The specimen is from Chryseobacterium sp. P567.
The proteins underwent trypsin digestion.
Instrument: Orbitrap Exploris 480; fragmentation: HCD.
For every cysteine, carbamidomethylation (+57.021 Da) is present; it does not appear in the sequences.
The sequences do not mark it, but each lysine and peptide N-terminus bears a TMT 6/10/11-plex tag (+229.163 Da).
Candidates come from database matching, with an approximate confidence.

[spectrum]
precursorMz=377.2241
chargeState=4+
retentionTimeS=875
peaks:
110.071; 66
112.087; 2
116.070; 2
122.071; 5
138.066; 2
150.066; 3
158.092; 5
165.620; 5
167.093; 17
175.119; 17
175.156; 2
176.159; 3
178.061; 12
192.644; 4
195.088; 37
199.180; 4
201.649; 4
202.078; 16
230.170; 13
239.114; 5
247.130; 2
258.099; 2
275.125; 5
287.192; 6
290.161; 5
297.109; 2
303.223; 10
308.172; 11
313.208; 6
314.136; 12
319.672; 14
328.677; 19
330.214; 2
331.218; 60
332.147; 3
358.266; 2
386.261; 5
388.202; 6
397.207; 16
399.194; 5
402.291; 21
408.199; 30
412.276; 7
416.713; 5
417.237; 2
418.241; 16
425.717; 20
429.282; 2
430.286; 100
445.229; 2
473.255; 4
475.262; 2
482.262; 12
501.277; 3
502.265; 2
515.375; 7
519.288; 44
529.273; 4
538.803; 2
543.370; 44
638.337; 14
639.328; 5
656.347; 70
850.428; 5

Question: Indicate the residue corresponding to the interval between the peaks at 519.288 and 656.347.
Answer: The gap amounts to 137.059; the matching residue is histidine (H) at residue mass 137.059.

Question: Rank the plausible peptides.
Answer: TVLIGHHTSGVR (99%)

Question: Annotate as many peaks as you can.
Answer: b2 = 430.286; y6 = 656.347; H immonium = 110.071; b1 = 331.218; b3 = 543.370; y5 = 519.288; int(GH) = 195.088; a2 = 402.291; y8++ = 425.717; y6++ = 328.677; y1 = 175.119; int(GH-CO) = 167.093; y4 = 418.241; y7++ = 397.207; y6-H2O++ = 319.672; y6-H2O = 638.337; intact tag = 230.170; y9++ = 482.262; int(IGH) = 308.172; a1 = 303.223; b2-H2O = 412.276; a3 = 515.375; y7-H2O++ = 388.202; y8 = 850.428; int(HH) = 275.125; y8-H2O++ = 416.713; int(HT) = 239.114; y1-NH3 = 158.092; y9-H2O++ = 473.255; int(GHH) = 332.147; y5-H2O = 501.277; int(IGHH) = 445.229; y10++ = 538.803; R-NH3 immonium = 112.087; y5-NH3 = 502.265; int(HH-CO) = 247.130

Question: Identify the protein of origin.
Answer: 3-methyl-2-oxobutanoate dehydrogenase (2-methylpropanoyl-transferring) (AOB46_04665, A0A0N0ZVR5, Chryseobacterium indologenes), residues 253 to 264 (not unique: other genes encoding it, 5).

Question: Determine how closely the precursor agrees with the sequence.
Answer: Since the calculated m/z is 377.2242, the error works out to -0.3 ppm.